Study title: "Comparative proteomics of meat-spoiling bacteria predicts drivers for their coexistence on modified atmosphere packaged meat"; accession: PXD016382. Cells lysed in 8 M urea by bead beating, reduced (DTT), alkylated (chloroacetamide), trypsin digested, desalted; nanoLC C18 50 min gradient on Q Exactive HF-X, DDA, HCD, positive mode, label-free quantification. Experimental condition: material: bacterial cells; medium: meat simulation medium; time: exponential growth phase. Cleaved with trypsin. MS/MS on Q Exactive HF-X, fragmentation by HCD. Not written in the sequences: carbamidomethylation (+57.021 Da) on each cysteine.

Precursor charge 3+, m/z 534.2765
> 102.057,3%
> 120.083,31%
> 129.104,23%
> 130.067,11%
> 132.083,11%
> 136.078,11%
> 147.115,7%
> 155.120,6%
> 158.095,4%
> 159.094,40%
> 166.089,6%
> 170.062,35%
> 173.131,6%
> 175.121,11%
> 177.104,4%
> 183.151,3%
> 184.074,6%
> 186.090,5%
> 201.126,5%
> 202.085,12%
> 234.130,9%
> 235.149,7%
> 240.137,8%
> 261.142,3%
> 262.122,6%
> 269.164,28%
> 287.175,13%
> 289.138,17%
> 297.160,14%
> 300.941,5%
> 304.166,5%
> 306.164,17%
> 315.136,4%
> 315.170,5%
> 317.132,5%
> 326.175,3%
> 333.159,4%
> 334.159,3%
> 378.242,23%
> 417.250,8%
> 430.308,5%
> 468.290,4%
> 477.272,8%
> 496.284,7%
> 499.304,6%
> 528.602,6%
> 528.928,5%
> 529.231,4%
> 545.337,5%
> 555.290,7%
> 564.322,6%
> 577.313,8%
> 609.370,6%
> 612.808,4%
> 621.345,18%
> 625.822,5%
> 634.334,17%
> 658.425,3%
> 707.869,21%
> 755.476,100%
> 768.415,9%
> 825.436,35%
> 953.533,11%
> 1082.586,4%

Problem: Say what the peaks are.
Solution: 175.121 [y1 +R], 304.166 [y2 +E], 417.250 [y3 +I], 564.322 [y4 +F], 621.345 [y5 +G], 768.415 [y6 +F], 825.436 [y7 +G], 953.533 [y8 +K], 477.272 [y8²⁺], 1082.586 [y9 +E], 577.313 [y10²⁺ +A], 634.334 [y11²⁺ +N], 707.869 [y12²⁺ +F], 334.159 [b2 +WF], 158.095 [y1-NH3], 625.822 [y11-NH3²⁺], 306.164 [a2], 528.602 [p-NH3³⁺], 262.122 [internal GFG], 297.160 [internal EKG-H2O], 315.136 [internal NAE], 315.170 [internal EKG], 333.159 [internal FNA], 102.057 [imm(E)], 120.083 [imm(F)], 159.094 [imm(W)]

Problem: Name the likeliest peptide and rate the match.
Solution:
#1 WFNAEKGFGFIER [0.99]

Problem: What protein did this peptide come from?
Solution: Cold-shock protein (MX635_05070, A0AAW8RCA1, Carnobacterium divergens), residues 8 to 20; number of other genes with the same peptide: 2.